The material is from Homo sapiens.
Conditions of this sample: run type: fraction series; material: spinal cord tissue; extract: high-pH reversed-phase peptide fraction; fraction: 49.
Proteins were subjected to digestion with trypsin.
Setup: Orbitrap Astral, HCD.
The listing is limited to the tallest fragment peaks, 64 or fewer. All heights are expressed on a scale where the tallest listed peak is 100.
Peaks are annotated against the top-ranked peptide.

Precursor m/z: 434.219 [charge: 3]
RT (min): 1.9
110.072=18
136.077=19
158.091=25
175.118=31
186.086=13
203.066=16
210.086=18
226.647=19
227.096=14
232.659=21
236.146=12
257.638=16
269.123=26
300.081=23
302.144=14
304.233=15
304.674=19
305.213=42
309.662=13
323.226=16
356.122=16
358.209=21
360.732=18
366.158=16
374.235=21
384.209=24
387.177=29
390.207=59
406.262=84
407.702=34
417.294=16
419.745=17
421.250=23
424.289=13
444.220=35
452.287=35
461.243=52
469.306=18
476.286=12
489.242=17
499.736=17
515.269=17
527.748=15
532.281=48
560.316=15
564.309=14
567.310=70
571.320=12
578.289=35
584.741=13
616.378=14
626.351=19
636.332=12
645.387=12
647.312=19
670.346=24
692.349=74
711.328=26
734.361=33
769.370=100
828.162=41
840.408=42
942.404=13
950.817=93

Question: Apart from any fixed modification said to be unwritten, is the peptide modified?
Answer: Yes, the peptide is modified: a TMTpro tag on the N-terminus.

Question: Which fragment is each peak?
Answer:
  175.12 y1 +R
  390.21 y3 +SQ
  461.24 y4 +A
  532.28 y5 +A
  647.31 y6 +D
  452.29 b1 +(+304.21)-F
  567.31 b2 +D
  769.37 b4 +SD
  840.41 b5 +A
  158.09 y1-NH3
  444.22 y4-NH3
  257.64 y5-H2O++
  636.33 b3-H2O
  424.29 a1
  626.35 a3
  305.21 tag ion

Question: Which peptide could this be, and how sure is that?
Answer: (+304.21)-FDSDAASQR
Probability correct: 0.99
Alternative assignments: none found

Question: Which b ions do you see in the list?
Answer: b1, b2, b4 and b5.